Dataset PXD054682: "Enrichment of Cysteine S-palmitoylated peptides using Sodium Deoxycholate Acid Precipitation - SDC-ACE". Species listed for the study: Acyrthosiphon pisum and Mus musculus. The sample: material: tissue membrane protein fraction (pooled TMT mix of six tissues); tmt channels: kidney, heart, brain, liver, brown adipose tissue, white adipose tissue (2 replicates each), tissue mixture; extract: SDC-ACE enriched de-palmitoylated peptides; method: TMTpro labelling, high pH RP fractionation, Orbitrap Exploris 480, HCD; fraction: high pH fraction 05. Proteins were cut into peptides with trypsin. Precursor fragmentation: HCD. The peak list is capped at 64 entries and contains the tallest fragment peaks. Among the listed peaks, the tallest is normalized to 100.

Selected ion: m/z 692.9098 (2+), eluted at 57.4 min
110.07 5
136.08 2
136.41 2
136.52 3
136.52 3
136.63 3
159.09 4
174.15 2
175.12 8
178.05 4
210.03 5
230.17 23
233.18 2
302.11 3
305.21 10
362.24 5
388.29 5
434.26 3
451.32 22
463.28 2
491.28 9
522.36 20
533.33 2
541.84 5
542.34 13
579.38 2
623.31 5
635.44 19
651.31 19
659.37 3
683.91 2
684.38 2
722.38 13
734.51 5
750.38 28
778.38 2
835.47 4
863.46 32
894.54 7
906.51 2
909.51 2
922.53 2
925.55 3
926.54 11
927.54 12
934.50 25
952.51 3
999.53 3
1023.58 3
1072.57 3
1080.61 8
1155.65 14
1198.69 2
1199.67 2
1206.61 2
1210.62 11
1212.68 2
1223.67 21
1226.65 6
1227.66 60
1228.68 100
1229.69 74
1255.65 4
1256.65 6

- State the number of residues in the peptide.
  A total of 7 residues.

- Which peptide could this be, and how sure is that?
  (+304.21)-GEC(+57.02)VLAK(+304.21)
How sure: 99%

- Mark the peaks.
  863.46 -> b5 | 750.38 -> b4 | 934.50 -> b6 | 451.32 -> y1 | 522.36 -> y2 | 635.44 -> y3 | 651.31 -> b3 | 722.38 -> a4 | 305.21 -> intact tag | 491.28 -> b2 | 894.54 -> y5 | 623.31 -> a3 | 734.51 -> y4 | 362.24 -> b1 | 835.47 -> a5 | 1023.58 -> y6 | 683.91 -> precursor-H2O^2 | 463.28 -> a2 | 906.51 -> a6

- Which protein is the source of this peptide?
  Gephyrin (Gphn, Q8BUV3, Mus musculus), residues 500 to 506.

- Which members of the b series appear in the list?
  b1, b2, b3, b4, b5 and b6.

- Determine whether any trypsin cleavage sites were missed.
  None were missed.

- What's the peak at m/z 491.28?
  That peak, m/z 491.28, is b2: the first 2 residues (GE), charge 1+.